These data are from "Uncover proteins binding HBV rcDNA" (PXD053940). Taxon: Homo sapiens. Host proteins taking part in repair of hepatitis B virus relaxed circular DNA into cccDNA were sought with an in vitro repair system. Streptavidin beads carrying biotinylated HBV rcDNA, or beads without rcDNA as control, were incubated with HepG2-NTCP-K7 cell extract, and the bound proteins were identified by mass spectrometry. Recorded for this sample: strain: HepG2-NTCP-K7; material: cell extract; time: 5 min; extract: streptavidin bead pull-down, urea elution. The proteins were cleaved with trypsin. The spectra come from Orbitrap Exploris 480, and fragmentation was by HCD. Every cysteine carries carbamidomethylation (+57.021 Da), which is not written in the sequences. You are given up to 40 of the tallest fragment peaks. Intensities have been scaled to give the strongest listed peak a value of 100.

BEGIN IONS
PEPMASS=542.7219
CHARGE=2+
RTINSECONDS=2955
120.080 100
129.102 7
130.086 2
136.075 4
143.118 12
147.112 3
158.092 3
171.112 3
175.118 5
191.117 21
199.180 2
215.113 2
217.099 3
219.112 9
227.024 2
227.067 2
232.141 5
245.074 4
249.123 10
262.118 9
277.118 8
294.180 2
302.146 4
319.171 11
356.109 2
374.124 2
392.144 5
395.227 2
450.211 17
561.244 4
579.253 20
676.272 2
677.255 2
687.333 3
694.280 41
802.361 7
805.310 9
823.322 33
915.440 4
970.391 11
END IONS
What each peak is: 120.08 [immonium F], 158.09 [y(1)-NH3], 175.12 [y(1)], 215.11 [y(2)-NH3], 217.10 [y(4)-NH3^2], 227.07 [internal ED-H2O], 232.14 [y(2)], 245.07 [internal ED], 249.12 [internal FE-CO], 262.12 [b(2)], 277.12 [internal FE], 302.15 [y(3)-NH3], 319.17 [y(3)], 392.14 [internal FED], 450.21 [y(4)], 561.24 [y(5)-H2O], 579.25 [y(5)], 676.27 [y(6)-H2O], 677.26 [y(6)-NH3], 694.28 [y(6)], 805.31 [y(7)-H2O], 823.32 [y(7)], 970.39 [y(8)]
Best candidate: [Carbamyl]-AFEDEMSGR - probable
Modifications: carbamylation on the N-terminus
Mass error: +0.1 ppm
Explained intensity: 78%
Bond coverage: 8 of 8